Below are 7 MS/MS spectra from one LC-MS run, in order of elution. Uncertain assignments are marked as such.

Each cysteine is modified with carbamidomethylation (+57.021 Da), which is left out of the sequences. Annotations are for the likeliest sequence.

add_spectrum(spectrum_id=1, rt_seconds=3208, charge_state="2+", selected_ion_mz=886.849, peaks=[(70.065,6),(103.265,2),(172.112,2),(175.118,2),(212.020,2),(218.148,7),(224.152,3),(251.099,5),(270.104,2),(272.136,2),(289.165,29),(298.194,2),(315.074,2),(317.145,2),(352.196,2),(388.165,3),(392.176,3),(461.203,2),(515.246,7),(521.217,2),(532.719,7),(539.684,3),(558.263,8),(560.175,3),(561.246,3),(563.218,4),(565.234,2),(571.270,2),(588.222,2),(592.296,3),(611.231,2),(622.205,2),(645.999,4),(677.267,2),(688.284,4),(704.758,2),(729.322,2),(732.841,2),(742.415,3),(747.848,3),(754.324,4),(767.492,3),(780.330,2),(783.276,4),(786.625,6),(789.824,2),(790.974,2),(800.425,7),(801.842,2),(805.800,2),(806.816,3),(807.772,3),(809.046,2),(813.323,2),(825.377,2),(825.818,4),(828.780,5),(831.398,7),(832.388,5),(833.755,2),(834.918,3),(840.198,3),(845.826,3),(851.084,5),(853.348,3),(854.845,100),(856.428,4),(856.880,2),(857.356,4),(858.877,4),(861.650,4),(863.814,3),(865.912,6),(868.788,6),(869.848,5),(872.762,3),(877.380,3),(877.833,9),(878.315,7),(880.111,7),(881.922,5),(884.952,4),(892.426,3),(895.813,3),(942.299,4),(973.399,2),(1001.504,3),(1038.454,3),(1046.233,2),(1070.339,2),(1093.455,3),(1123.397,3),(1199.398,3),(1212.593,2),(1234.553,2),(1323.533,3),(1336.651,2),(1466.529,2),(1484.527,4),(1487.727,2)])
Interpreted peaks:
* 175.118 = y1+ +R
* 289.165 = y2+ +N
* 461.203 = y4+ +GD
* 558.263 = y5+ +P
* 831.398 = y8+ +SSV
* 1093.455 = y10+ +M[Oxidation]D
* 251.099 = b2+ +SY
* 942.299 = b7+
* 1484.527 = b13+
* 272.136 = y2-NH3+
* 1466.529 = b13-H2O+
* 854.845 = prec-CH4SO++
* 877.833 = prec-H2O++
* 70.065 = immonium P
First choice: SYFEMM[Oxidation]DSSVPGDNR and a sodium ion in place of a proton (+21.982 Da), position not fixed by the fragments
Reliability: 85%
Alternative assignments: SYFEM[Oxidation]MDSSVPGDNR plus a sodium ion in place of a proton (+21.982 Da), site not determined, probability 5%
Source protein: PHA granule-associated protein PhaP (phaP, I3R9Z2)
Protein positions: 64-78
Observed mass: 1771.683 Da

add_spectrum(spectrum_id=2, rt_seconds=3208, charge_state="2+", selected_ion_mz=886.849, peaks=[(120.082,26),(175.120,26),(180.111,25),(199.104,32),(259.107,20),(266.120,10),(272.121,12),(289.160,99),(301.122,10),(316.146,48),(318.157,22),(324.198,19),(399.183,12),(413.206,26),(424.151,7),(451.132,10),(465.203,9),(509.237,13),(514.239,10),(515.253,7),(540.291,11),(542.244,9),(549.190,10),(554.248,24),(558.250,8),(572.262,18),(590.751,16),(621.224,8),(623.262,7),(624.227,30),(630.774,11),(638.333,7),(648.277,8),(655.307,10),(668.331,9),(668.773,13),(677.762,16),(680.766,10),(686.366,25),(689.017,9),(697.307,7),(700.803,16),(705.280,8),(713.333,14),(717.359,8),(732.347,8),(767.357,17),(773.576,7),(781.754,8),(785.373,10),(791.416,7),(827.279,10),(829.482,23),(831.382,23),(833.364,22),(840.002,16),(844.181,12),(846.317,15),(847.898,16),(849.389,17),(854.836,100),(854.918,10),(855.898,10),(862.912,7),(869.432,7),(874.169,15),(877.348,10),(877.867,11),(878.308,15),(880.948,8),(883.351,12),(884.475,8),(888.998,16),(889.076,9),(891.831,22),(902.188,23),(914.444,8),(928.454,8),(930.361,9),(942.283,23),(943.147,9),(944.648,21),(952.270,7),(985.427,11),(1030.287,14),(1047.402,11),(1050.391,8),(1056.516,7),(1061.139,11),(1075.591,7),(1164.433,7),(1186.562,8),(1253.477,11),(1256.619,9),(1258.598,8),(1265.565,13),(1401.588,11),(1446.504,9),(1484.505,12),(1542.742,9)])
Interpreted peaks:
* 175.120 = y1+ +R
* 289.160 = y2+ +N
* 558.250 = y5+ +PGD
* 831.382 = y8+ +SSV
* 549.190 = b4+
* 827.279 = b6+ +MM[Oxidation]
* 942.283 = b7+ +D
* 1484.505 = b13+
* 465.203 = y9-NH3++
* 854.836 = prec-CH4SO++
* 878.308 = prec-NH3++
* 120.082 = immonium F
First choice: SYFEMM[Oxidation]DSSVPGDNR + a sodium ion in place of a proton (+21.982 Da) (site open)
Reliability: 15%
Alternative assignments: SYFEM[Oxidation]MDSSVPGDNR plus a sodium ion in place of a proton (+21.982 Da), site not determined, probability 15%
Observed mass: 1771.683 Da

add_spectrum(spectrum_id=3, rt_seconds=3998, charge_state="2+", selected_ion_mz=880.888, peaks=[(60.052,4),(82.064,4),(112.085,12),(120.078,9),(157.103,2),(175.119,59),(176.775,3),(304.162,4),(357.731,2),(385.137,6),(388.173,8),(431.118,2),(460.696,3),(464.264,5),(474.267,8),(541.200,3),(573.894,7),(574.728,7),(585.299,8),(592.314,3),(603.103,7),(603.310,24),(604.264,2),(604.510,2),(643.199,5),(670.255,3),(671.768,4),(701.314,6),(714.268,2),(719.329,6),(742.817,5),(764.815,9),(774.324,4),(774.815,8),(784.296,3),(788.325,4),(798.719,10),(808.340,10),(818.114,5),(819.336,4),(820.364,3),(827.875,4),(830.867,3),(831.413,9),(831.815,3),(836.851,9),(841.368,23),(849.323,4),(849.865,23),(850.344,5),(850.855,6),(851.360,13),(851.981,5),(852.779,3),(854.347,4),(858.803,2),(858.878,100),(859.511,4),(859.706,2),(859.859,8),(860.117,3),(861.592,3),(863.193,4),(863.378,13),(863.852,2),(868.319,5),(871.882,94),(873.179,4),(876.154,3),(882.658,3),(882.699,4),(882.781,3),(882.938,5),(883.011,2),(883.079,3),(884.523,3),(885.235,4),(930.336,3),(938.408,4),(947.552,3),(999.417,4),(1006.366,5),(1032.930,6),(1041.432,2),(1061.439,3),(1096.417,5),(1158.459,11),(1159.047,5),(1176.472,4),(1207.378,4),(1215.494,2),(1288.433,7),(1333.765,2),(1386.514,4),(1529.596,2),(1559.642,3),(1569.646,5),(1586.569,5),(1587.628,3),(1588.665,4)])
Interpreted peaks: none made
First choice: unidentified
Observed mass: 1759.761 Da

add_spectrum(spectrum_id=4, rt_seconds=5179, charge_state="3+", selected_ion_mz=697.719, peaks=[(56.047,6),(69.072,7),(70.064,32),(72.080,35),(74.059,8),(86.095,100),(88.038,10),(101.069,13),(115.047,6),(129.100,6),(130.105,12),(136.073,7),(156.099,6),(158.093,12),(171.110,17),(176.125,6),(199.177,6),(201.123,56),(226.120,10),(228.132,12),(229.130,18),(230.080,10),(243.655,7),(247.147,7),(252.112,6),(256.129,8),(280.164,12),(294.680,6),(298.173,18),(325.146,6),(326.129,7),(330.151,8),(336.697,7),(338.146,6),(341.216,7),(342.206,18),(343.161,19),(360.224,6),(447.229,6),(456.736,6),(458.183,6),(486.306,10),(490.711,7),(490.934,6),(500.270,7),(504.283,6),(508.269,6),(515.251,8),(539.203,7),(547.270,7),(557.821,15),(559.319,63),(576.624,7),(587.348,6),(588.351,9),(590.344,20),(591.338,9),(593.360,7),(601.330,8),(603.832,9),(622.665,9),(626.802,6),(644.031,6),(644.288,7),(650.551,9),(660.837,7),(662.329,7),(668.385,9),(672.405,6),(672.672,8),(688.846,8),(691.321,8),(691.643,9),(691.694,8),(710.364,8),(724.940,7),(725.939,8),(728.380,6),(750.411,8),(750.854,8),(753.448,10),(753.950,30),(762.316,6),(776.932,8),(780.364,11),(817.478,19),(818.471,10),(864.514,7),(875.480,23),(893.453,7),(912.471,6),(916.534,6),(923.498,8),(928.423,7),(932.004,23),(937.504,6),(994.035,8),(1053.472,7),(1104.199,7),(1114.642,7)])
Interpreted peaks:
* 559.319 = y5+
* 280.164 = y5++
* 672.405 = y6+ +L
* 590.344 = y11++
* 668.385 = y12++ +R
* 724.940 = y13++ +L
* 753.448 = y14++ +G
* 817.478 = y15++ +Q
* 932.004 = y17++ +NS[Formyl]
* 343.161 = b3+ +DLN
* 458.183 = b4+ +S[Formyl]
* 912.471 = b8+
* 456.736 = b8++
* 660.837 = b12++
* 710.364 = b13++ +V
* 158.093 = y1-NH3+
* 923.498 = y17-NH3++
* 325.146 = b3-H2O+
* 326.129 = b3-NH3+
* 88.038 = a1+
* 201.123 = a2+
* 230.080 = internal NS[Formyl]
* 70.064 = immonium P
* 72.080 = immonium V
* 86.095 = immonium L/I
First choice: DLNS[Formyl]QGLRPPVDVLPSLSR
Reliability: 90%
Source protein: A-type ATP synthase subunit B (atpB, I3R1D2)
Protein positions: 335-353
Observed mass: 2090.135 Da

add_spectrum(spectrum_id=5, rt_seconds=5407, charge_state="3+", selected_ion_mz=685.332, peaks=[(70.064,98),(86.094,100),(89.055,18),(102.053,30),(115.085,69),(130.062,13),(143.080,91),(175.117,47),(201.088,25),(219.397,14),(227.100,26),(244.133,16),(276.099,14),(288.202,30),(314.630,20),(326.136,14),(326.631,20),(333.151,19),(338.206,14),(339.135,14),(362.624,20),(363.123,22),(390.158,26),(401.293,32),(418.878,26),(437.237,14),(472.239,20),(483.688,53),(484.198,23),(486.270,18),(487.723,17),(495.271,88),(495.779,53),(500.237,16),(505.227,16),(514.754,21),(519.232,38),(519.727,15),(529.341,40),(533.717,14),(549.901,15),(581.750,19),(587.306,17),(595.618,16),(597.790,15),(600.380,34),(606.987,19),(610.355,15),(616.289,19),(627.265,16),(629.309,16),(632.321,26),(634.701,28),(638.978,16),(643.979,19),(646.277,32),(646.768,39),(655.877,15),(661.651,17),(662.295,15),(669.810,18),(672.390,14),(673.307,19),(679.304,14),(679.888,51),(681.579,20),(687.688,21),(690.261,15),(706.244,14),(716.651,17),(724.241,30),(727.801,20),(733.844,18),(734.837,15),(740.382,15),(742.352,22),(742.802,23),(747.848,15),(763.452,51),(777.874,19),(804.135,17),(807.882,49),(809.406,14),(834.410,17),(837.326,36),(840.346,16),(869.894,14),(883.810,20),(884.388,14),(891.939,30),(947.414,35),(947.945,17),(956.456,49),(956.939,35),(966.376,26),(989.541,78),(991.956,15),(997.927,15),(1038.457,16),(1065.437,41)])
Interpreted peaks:
* 175.117 = y1+ +R
* 288.202 = y2+ +I
* 401.293 = y3+ +I
* 529.341 = y4+ +Q
* 600.380 = y5+ +A
* 763.452 = y6+ +Y
* 989.541 = y8+ +PE
* 495.271 = y8++
* 742.352 = y12++
* 777.874 = y13++ +A
* 834.410 = y14++ +L
* 891.939 = y15++ +D
* 956.456 = y16++ +E
* 991.956 = y17++ +A
* 661.651 = y17+++
* 143.080 = b2+ +AA
* 500.237 = b5+ +EDL
* 724.241 = b7+ +AD[Cation:Ca]
* 837.326 = b8+ +I
* 966.376 = b9+ +E
* 1065.437 = b10+ +V
* 486.270 = y8-H2O++
* 733.844 = y12-NH3++
* 947.945 = y16-NH3++
* 706.244 = b7-H2O+
* 115.085 = a2+
* 244.133 = a3+
* 472.239 = a5+
* 227.100 = internal PE
* 70.064 = immonium P
* 86.094 = immonium L/I
* 102.053 = immonium E
First choice: AAEDLADIEVPEYAQIIR with a calcium ion in place of two protons (+37.947 Da) (unlocalised)
Reliability: 90%
Source protein: NADH dehydrogenase, subunit CD (Ubiquinone) (nuoCD, I3R386)
Protein positions: 262-279
Observed mass: 2052.974 Da

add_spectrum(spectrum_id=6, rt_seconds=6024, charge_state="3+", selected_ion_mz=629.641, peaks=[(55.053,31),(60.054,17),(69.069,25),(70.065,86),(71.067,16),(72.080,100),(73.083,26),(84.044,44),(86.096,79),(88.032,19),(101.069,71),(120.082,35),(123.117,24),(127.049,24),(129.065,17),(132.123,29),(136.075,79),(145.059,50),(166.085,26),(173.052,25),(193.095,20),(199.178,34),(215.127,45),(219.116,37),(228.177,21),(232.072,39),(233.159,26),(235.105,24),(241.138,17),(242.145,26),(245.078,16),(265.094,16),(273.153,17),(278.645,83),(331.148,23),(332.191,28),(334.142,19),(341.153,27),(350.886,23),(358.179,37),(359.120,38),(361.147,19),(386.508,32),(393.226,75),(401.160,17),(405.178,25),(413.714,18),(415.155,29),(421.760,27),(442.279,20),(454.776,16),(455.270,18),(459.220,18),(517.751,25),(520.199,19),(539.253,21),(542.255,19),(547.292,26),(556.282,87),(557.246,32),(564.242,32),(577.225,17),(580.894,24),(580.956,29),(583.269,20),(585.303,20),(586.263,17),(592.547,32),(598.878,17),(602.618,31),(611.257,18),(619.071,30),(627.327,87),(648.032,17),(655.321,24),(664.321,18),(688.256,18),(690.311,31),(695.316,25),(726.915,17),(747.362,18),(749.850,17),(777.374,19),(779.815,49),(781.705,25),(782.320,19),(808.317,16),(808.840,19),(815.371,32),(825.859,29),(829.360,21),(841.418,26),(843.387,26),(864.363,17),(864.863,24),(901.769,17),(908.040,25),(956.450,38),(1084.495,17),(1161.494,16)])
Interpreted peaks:
* 393.226 = y3+ +FAR
* 556.282 = y4+ +Y
* 278.645 = y4++
* 627.327 = y5+ +A
* 841.418 = y7+ +DV
* 956.450 = y8+ +N[Deamidated]
* 1084.495 = y9+ +Q
* 173.052 = b2+ +GD
* 359.120 = b4+ +AD
* 577.225 = b6+ +FA
* 690.311 = b7+ +L
* 1161.494 = b11+
* 539.253 = y4-NH3+
* 145.059 = a2+
* 405.178 = internal ADFA
* 72.080 = immonium V
* 84.044 = immonium Q-NH3
* 86.096 = immonium L/I
* 101.069 = immonium Q
* 120.082 = immonium F
* 136.075 = immonium Y
First choice: GDADFALIQN[Deamidated]DVAYFAR
Reliability: 98%
Source protein: C4-dicarboxylate ABC transporter substrate-binding protein (imp, I3R8S8)
Protein positions: 106-122
Observed mass: 1885.901 Da

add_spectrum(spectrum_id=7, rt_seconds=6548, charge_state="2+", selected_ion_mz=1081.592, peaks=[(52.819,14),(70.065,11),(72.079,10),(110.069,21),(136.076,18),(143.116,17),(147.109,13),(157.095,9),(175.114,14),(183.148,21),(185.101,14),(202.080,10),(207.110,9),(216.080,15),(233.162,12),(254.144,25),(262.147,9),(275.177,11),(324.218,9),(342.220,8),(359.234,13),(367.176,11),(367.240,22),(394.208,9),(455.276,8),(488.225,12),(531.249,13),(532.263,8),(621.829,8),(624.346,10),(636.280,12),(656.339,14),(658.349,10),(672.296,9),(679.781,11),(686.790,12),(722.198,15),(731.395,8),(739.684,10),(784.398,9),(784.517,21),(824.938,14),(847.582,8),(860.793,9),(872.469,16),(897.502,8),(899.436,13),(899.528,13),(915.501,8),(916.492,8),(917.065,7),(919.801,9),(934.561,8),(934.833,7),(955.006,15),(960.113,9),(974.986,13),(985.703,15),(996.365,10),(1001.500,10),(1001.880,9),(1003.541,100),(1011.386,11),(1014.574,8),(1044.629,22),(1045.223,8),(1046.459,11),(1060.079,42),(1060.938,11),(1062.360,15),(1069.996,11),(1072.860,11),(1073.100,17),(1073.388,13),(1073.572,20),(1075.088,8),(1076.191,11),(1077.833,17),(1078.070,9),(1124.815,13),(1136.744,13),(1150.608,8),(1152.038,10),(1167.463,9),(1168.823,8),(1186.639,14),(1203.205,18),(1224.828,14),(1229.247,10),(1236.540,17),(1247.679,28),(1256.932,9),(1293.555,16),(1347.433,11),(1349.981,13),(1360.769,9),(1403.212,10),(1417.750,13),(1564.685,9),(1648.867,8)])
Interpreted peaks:
* 359.234 = y3+ +IAR
* 784.517 = y7+
* 899.528 = y8+ +D
* 1247.679 = y11+ +PHN
* 624.346 = y11++
* 1360.769 = y12+ +L
* 1648.867 = y16+
* 824.938 = y16++
* 955.006 = y18++ +IF
* 1003.541 = y19++ +P
* 157.095 = b1+ +[Carbamyl]-L
* 367.240 = b3+ +PI
* 658.349 = b6+ +FSG
* 915.501 = b9+ +SGL
* 784.398 = b8-H2O+
* 202.080 = internal GSG
* 70.065 = immonium P
* 110.069 = immonium H
First choice: [Carbamyl]-LPIFSGSGLPHNDLALQIAR
Reliability: 85%
Source protein: A-type ATP synthase subunit B (atpB, I3R1D2)
Protein positions: 145-164
Observed mass: 2161.169 Da

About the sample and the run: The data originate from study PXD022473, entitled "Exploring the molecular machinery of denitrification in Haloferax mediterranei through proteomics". Organism(s): Haloferax mediterranei ATCC 33500. Conditions of this sample: strain: R-4 (ATCC 33500); material: membrane fraction (detergent micelles); genotype: wild type; treatment: anaerobic with 50 mM nitrate (denitrifying); time: 6 days anaerobic incubation; medium: 20% salt water with 0.5% yeast extract; extract: Triton X-100 solubilised membrane proteins; method: reversed-phase peptide LC, positive ESI QTOF, Auto MS/MS. The sample was digested using trypsin. Spectra were acquired by CID fragmentation.